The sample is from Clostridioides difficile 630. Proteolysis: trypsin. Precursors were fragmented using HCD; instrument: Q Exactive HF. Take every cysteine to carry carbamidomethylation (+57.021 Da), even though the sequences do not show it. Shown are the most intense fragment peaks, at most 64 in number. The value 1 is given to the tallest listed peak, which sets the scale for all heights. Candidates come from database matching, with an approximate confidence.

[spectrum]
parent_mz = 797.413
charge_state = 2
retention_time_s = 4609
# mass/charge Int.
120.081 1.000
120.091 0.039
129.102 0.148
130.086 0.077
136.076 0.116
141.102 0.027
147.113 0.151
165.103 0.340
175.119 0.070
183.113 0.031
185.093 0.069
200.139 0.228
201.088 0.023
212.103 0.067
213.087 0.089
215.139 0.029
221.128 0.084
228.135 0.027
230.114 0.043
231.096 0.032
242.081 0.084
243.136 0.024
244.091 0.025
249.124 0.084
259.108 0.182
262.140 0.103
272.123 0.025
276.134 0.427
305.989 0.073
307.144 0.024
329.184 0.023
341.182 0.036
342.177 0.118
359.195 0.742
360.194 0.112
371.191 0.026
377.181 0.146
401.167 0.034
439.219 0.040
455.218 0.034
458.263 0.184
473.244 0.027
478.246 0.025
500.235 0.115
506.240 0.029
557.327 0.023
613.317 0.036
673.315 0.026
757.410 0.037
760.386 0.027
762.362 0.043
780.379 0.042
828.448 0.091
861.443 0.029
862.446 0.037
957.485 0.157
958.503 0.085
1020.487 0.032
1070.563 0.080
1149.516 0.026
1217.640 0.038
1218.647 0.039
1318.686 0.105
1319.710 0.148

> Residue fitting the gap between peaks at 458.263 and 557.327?
They sit 99.064 apart, and that matches valine (V) (residue mass 99.068).

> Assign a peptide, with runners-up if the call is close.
{"FQTFIEAEAVVPDK": "high"}

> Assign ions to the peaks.
120.081 immonium F
359.195 y3
276.134 b2
458.263 y4
259.108 b2-NH3
957.485 y9
147.113 y1
129.102 y1-H2O
377.181 b3
1318.686 y12
262.140 y2
828.448 y8
213.087 internal-PD
249.124 internal-TF
221.128 internal-TF-CO
1070.563 y10
130.086 y1-NH3
185.093 internal-PD-CO
212.103 internal-QT-H2O
230.114 internal-QT
1218.647 y11 13C
1217.640 y11
757.410 y7
341.182 y3-H2O
401.167 internal-EAEA
215.139 internal-IE-CO
506.240 b4-H2O
371.191 internal-AEAV
272.123 internal-AEA
243.136 internal-IE
557.327 y5
201.088 internal-EA

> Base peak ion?
You are looking at immonium F at m/z 120.081, which corresponds to the immonium ion of phenylalanine.

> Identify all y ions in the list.
y1, y2, y3, y4, y5, y7, y8, y9, y10, y11 and y12.